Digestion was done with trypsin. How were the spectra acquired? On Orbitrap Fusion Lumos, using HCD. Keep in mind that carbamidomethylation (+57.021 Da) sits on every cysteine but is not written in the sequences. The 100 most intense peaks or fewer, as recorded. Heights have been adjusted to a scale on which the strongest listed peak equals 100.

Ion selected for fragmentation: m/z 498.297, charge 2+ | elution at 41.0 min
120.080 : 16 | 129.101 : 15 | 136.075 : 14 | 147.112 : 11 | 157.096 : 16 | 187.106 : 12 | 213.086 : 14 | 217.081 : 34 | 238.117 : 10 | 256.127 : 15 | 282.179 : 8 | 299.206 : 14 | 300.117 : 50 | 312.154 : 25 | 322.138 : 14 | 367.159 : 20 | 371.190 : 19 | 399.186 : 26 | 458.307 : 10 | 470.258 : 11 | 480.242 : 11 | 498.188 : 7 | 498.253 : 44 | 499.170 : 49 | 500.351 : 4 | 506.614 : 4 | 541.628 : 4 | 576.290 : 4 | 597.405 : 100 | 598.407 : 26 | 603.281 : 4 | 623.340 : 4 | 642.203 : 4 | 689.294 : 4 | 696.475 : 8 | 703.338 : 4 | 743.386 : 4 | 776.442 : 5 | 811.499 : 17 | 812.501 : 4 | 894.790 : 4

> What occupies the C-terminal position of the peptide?
Arginine, symbol R.

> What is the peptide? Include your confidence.
SPDVPVLLR (confidence 99%)

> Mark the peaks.
y5 597.405, b3 300.117, y5 13C 598.407, b4 399.186, PDV internal 312.154, a4 371.190, y7 811.499, a2 157.096, y5^2 299.206, PD internal 213.086, y6 696.475, y7 13C 812.501, y4 500.351

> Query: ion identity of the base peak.
At m/z 597.405: y5, corresponding to the last 5 residues (PVLLR), charge 1+.

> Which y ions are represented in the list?
y4, y5, y6 and y7.

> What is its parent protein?
ABC transporter ATP-binding protein (MSMEI_3040, I7GAI5), residues 16 to 24.